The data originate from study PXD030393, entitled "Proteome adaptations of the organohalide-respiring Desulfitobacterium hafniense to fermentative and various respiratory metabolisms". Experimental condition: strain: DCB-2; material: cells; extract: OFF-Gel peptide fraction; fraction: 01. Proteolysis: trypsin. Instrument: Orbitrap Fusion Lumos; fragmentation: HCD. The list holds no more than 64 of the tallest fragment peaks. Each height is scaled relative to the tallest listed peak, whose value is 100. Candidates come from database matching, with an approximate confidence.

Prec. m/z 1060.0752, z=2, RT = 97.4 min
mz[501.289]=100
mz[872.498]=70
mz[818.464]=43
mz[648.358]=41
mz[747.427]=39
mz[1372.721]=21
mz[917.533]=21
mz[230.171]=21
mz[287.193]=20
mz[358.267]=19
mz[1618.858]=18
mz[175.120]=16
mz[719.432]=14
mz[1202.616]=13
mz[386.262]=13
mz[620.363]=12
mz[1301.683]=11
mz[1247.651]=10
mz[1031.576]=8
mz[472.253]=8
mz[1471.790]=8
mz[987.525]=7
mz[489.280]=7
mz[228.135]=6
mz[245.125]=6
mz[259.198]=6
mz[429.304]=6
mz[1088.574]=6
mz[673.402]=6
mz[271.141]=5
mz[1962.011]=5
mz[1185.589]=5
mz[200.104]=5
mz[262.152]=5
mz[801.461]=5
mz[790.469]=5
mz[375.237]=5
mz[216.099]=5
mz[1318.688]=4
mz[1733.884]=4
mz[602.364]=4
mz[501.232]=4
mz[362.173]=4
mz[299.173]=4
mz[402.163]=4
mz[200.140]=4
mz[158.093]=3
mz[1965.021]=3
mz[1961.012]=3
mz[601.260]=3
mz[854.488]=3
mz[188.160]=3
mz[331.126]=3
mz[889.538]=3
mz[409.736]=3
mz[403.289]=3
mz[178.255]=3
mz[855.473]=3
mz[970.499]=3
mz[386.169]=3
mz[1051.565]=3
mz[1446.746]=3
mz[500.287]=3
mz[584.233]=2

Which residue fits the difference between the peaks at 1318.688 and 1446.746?
That is a gap of 128.058, so it matches glutamine (Q) (residue mass 128.059).

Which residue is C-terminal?
Residue: arginine (R).

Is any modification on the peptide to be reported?
Yes - a TMT 6/10/11-plex tag on the N-terminus.

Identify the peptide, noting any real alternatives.
(tmt)-GVDFVAVNTDAQAINLSR, near certain

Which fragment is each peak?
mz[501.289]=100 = b3
mz[872.498]=70 = y8
mz[818.464]=43 = b6
mz[648.358]=41 = b4
mz[747.427]=39 = b5
mz[1372.721]=21 = y13
mz[917.533]=21 = b7
mz[230.171]=21 = cleaved tag
mz[287.193]=20 = b1
mz[358.267]=19 = a2
mz[1618.858]=18 = y15
mz[175.120]=16 = y1
mz[719.432]=14 = a5
mz[1202.616]=13 = y11
mz[386.262]=13 = b2
mz[620.363]=12 = a4
mz[1301.683]=11 = y12
mz[1247.651]=10 = b10
mz[1031.576]=8 = b8
mz[472.253]=8 = y4-17
mz[1471.790]=8 = y14
mz[987.525]=7 = y9
mz[489.280]=7 = y4
mz[228.135]=6 = internal-IN
mz[245.125]=6 = y2-17
mz[259.198]=6 = a1
mz[429.304]=6 = ?
mz[1088.574]=6 = y10
mz[673.402]=6 = y6
mz[271.141]=5 = internal-AQA
mz[1962.011]=5 = ?
mz[1185.589]=5 = y11-17
mz[200.104]=5 = internal-AQ
mz[262.152]=5 = y2
mz[801.461]=5 = y7
mz[790.469]=5 = a6
mz[375.237]=5 = y3
mz[216.099]=5 = internal-NT
mz[1318.688]=4 = b11
mz[1733.884]=4 = y16
mz[602.364]=4 = y5
mz[501.232]=4 = ?
mz[362.173]=4 = internal-VDF
mz[299.173]=4 = internal-AIN
mz[402.163]=4 = internal-NTDA
mz[200.140]=4 = internal-IN-28
mz[158.093]=3 = y1-17
mz[1965.021]=3 = ?
mz[1961.012]=3 = ?
mz[601.260]=3 = ?
mz[854.488]=3 = y8-18
mz[188.160]=3 = ?
mz[331.126]=3 = internal-NTD
mz[889.538]=3 = a7
mz[409.736]=3 = ?
mz[403.289]=3 = ?
mz[178.255]=3 = ?
mz[855.473]=3 = y8-17
mz[970.499]=3 = y9-17
mz[386.169]=3 = internal-DAQA
mz[1051.565]=3 = prec-17^2+
mz[1446.746]=3 = b12
mz[500.287]=3 = ?
mz[584.233]=2 = ?